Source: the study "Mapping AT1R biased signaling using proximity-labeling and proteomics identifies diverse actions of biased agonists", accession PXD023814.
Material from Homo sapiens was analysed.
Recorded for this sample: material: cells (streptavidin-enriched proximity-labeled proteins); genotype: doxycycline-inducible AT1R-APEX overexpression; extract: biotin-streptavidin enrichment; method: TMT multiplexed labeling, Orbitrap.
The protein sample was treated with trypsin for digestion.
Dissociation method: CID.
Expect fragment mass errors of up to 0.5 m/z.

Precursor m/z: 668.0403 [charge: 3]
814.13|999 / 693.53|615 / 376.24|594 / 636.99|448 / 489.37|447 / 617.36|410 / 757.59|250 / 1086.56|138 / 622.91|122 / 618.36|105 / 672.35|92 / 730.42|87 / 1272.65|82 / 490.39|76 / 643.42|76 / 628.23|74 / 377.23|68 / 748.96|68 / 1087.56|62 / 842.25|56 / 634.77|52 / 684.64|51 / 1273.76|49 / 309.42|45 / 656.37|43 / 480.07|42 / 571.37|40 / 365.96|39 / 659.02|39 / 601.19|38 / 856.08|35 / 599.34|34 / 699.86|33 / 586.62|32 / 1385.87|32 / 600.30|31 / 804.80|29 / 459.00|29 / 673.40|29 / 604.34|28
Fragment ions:
  376.24 y1
  489.37 y2
  617.36 y3
  309.42 y3++
  730.42 y4
  365.96 y4++
  459.00 y5++
  571.37 b3
  672.35 b4
  1086.56 b8
  1272.65 b9
  636.99 b9++
  693.53 b10++
  757.59 b11++
  814.13 b12++
  599.34 y3-H2O
  804.80 b12-H2O++
  377.23 y1 iso1
  490.39 y2 iso1
  618.36 y3 iso1
  673.40 b4 iso1
  1087.56 b8 iso1
  1273.76 b9 iso1
Top candidate: (+229.16)-LNNTPDSDWLQLK(+229.16) - confident
Formula: C84[13C]8H146N20[15N]2O27 | Error: +2.7 ppm | Share of listed intensity explained: 85% | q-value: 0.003 | Taxon: Homo sapiens | Residues the ladder does not order: L1-N3, P5-D8